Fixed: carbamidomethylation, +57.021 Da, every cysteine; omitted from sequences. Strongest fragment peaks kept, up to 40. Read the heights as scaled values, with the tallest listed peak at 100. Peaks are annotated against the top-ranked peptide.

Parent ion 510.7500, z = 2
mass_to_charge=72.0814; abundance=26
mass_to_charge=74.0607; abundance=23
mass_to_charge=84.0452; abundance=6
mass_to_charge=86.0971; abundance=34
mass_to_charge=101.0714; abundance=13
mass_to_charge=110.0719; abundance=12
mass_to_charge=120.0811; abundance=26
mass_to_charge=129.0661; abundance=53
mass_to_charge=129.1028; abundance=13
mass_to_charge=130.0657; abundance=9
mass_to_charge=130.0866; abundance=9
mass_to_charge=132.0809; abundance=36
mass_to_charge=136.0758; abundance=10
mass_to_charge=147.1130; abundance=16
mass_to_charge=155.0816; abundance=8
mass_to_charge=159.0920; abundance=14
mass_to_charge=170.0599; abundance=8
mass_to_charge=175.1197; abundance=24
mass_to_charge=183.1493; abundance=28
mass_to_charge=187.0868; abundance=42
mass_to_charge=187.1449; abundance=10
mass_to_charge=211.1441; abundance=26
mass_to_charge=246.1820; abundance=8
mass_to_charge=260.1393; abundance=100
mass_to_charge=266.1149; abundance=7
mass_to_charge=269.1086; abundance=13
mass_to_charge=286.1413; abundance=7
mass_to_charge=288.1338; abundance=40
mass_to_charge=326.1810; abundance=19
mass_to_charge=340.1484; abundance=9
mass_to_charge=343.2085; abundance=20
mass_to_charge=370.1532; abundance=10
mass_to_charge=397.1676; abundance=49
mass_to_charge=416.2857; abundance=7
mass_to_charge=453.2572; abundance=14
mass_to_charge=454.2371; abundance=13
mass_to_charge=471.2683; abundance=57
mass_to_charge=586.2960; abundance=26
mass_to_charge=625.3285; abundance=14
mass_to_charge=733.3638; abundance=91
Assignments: 175.12 is y1 +R, 343.21 is y3 +PA, 471.27 is y4 +Q, 586.30 is y5 +D, 733.36 is y6 +F, 288.13 is b2 +TW, 326.18 is y3-NH3, 453.26 is y4-H2O, 454.24 is y4-NH3, 74.06 is a1, 260.14 is a2, 84.05 is imm Q-NH3, 101.07 is imm Q, 120.08 is imm F, 159.09 is imm W
Call: TWFDQPAR (prob. 0.99)
Matched intensity: 51%
Backbone bonds with an ion: 5 of 7
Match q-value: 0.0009
Source protein: Large ribosomal subunit protein eL13 (rpl-13, P91128)
Protein's organism: Caenorhabditis elegans
Order not shown by the fragments: T1-W2, P6-A7

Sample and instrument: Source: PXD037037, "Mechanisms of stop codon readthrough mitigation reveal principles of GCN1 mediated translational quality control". Species in the dataset: Caenorhabditis elegans and Homo sapiens. The digestion used trypsin. Tandem mass spectra were obtained on Q Exactive HF by means of HCD fragmentation.